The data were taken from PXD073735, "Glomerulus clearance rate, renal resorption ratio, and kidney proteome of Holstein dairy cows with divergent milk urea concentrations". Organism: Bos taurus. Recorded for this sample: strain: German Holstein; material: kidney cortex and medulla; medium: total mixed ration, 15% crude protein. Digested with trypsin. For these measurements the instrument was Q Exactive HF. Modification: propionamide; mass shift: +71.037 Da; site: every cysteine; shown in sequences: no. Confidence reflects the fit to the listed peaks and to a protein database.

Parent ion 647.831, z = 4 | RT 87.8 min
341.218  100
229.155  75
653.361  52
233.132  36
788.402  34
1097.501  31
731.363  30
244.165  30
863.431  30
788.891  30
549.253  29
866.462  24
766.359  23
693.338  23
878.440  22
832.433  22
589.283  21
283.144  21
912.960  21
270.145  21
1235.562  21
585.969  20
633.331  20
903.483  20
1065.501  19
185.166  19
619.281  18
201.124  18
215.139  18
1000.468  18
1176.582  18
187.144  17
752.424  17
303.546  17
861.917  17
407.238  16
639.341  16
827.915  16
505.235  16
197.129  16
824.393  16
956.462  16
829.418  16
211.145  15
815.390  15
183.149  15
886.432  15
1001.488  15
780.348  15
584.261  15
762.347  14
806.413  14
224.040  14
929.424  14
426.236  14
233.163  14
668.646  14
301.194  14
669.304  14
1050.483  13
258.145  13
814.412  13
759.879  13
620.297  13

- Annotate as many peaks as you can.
  244.17: y2, 341.22: y3, 956.46: y7, 731.36: y12++, 759.88: y13++, 788.40: y14++, 861.92: y15++, 211.15: b2, 426.24: b4, 653.36: b6, 752.42: b7, 866.46: b8, 183.15: a2, 584.26: HYWP internal, 639.34: PSQLNV internal

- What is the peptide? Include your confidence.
  IPSQLNVNFGGPASHIEHYWPPK (confidence 99%)

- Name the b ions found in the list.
  b2, b4, b6, b7 and b8.

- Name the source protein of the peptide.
  Peroxisomal carnitine O-octanoyltransferase (CROT, O19094), residues 95 to 117.

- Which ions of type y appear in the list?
  y2, y3, y7, y12, y13, y14 and y15.